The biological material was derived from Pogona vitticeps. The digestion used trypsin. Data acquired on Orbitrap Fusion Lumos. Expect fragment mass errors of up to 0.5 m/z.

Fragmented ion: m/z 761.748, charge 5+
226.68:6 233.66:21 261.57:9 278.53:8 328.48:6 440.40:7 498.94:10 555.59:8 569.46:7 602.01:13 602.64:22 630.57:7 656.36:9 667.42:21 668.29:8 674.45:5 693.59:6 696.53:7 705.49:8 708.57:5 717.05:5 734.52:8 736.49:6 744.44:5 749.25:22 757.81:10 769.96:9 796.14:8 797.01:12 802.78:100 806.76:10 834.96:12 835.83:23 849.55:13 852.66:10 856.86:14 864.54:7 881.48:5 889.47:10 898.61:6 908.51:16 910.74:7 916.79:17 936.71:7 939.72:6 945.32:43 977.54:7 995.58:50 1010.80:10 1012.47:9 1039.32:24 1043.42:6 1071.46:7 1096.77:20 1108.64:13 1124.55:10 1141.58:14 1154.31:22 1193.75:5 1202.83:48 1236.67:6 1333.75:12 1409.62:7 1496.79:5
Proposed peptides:
  YNLTLEDYEPYPDDGMGYGDYPKLPNKSQHER | 0.99
Formula: C169H242N42O57S
Source protein: NADH dehydrogenase [ubiquinone] 1 beta subcomplex subunit 8, mitochondrial (NDUFB8, A0A6J0TEJ4)
Observed mass: 3803.704 Da
Order not shown by the fragments: Y1-E6, P10-Y11, P22-K23, N26-K27, Q29-R32
Labelled peaks: 569.46 (y4), 630.57 (y16(3+)), 656.36 (y5), 667.42 (y11(2+)), 734.52 (b6), 749.25 (y12(2+)), 769.96 (y20(3+)), 806.76 (y13(2+)), 834.96 (y14(2+)), 849.55 (b7), 881.48 (y7-17), 898.61 (y7), 916.79 (y15(2+)), 945.32 (y16(2+)), 977.54 (y8-18), 995.58 (y8), 1010.80 (y17(2+)), 1012.47 (b8), 1039.32 (y18(2+)), 1096.77 (y19(2+)), 1108.64 (y9), 1124.55 (b9-17), 1141.58 (b9), 1154.31 (y20(2+)), 1193.75 (y21-18(2+)), 1202.83 (y21(2+)), 1333.75 (y11), 1496.79 (y12)